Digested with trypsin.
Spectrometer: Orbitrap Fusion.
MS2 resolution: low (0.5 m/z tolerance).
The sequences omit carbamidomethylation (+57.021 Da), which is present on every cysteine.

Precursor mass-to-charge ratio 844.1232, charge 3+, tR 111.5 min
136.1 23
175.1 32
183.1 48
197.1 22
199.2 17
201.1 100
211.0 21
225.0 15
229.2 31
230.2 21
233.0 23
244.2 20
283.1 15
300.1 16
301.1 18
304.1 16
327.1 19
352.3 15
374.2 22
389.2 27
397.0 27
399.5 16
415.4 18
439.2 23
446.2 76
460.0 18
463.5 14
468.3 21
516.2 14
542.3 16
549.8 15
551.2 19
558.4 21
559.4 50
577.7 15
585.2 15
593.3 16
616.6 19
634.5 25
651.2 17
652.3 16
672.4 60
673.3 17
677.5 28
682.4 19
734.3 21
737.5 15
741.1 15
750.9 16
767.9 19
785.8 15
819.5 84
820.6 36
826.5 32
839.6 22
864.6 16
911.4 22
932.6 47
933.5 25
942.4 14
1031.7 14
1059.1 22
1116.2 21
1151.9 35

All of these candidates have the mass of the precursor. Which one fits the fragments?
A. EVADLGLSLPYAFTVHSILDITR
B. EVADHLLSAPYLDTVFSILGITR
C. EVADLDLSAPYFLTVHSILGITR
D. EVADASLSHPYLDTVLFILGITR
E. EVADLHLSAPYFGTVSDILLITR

Which one? D, EVADASLSHPYLDTVLFILGITR. A count of matched b and y ions gives 13 for A, 13 for B, 11 for C, 15 for D and 12 for E.

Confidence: 99%
Annotated peaks: 136.1 imm(Y), 175.1 y1, 201.1 a2, 229.2 b2, 300.1 b3, 389.2 y3, 446.2 y4, 468.3 b5-H2O, 542.3 y5-NH3, 559.4 y5, 672.4 y6, 673.3 y6 M+1, 819.5 y7, 820.6 y7 M+1, 932.6 y8, 933.5 y8 M+1, 1031.7 y9, 1059.1 y19++, 1116.2 y20++, 1151.9 y21++